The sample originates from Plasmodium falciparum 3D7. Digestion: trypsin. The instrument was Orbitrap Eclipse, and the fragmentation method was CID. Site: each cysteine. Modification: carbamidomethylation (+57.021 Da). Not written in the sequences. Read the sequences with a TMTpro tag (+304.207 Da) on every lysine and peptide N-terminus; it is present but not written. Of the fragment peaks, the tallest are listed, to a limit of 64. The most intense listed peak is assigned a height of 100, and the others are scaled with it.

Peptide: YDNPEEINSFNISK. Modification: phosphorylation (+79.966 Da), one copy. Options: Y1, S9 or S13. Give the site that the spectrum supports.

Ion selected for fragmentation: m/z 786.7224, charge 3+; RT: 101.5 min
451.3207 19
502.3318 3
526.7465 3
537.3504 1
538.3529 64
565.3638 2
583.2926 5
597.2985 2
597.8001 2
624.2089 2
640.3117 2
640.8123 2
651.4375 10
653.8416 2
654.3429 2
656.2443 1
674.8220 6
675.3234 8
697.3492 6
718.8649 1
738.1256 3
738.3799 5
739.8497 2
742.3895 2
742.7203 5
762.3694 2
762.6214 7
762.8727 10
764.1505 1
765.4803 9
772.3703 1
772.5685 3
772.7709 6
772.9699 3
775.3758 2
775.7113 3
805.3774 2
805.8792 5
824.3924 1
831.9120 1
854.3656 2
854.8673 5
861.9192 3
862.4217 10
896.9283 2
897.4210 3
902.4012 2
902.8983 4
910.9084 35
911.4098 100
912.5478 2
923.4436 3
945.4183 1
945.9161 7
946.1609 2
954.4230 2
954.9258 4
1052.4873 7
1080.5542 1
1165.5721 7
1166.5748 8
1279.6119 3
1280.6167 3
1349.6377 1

Evidence: y(2) at 538.3529, y(3) at 651.4375 and y(4) at 765.4803. Fits S9. Does not fit S13. Supporting ion data: b(3) at 697.3492, b(6) at 1052.4873 and b(7) at 1165.5721. Fit: S9, not Y1. Modified at S9: YDNPEEINS(ph)FNISK.

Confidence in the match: 99%
Fragment matches: 451.3207 = y(1) | 538.3529 = y(2) | 651.4375 = y(3) | 765.4803 = y(4) | 912.5478 = y(5) | 597.2985 = y(7)(2+) | 653.8416 = y(8)(2+) | 697.3492 = b(3) | 923.4436 = b(5) | 1052.4873 = b(6) | 1165.5721 = b(7) | 1279.6119 = b(8) | 597.8001 = y(7)(2+) M+1 | 654.3429 = y(8)(2+) M+1 | 1166.5748 = b(7) M+1 | 1280.6167 = b(8) M+1